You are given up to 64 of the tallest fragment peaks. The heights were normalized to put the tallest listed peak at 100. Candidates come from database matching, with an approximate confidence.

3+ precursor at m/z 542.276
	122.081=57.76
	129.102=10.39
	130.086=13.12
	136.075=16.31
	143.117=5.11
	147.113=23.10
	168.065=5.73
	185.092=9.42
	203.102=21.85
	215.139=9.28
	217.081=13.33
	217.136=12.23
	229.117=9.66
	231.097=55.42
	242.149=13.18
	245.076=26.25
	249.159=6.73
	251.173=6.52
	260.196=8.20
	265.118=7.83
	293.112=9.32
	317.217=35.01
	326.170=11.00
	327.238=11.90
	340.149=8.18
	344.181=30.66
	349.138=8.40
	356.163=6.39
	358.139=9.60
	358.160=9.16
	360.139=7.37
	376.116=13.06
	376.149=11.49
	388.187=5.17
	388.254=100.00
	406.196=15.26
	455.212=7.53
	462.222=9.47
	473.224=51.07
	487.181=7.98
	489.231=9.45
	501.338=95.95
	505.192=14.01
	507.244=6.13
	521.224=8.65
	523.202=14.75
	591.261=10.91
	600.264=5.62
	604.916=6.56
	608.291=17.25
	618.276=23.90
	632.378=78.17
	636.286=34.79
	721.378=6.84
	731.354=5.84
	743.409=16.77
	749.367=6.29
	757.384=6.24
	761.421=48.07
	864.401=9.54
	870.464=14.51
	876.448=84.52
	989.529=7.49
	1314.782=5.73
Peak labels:
mz,ion
147.113,y1 +K
260.196,y2 +I
317.217,y3 +G
388.254,y4 +A
501.338,y5 +I
251.173,y5^2+
632.378,y6 +M
761.421,y7 +E
876.448,y8 +D
989.529,y9 +L
231.097,b2 +TE
344.181,b3 +I
473.224,b4 +E
636.286,b5 +Y
749.367,b6 +L
864.401,b7 +D
129.102,y1-H2O
130.086,y1-NH3
743.409,y7-H2O
326.170,b3-H2O
455.212,b4-H2O
618.276,b5-H2O
731.354,b6-H2O
203.102,a2
608.291,a5
721.378,a6
217.081,int. DE-CO
229.117,int. LD
242.149,int. IAG
245.076,int. DE
265.118,int. EY-CO
293.112,int. EY
340.149,int. LDE-H2O
358.160,int. LDE
376.116,int. DEM
388.187,int. IEY-H2O
406.196,int. IEY
521.224,int. EYLD
136.075,imm. Y
First choice: TEIEYLDEMIAGIK (0.99)
Modifications: none
Matched intensity: 78%
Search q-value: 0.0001
From protein: Methionine--tRNA ligase (metG, P67578)
Position in protein: 67-80
Organism: Staphylococcus aureus
Precursor neutral mass: 1623.806 Da

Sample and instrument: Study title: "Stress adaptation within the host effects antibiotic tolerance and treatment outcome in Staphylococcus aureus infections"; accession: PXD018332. This sample is of Staphylococcus aureus origin. Experimental condition: extract: insoluble protein fraction, trypsin digest. Digestion: trypsin. Acquisition was done on Q Exactive.